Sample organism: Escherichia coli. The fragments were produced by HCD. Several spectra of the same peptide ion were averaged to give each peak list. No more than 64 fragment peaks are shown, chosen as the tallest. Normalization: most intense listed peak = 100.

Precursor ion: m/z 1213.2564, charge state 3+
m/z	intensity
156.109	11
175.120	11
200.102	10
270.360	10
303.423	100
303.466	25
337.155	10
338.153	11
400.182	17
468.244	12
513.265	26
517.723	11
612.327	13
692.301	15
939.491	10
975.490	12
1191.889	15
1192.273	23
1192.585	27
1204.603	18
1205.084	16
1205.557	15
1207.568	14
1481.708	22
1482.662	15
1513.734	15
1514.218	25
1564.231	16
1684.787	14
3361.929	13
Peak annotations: 513.265 [b6] | 400.182 [b5] | 692.301 [y6] | 1207.568 [precursor-NH3^3] | 612.327 [b7] | 975.490 [y9] | 175.120 [y1] | 200.102 [b3]
Proposed sequence: AAGAELVGMEDLAEQIKKGEM[Oxidation]NFDVVIASPDAM[Oxidation]R (confidence 45%); AAGAELVGM[Oxidation]EDLAEQIKKGEMNFDVVIASPDAM[Oxidation]R (confidence 15%)
Too few site-determining ions to place the modification firmly.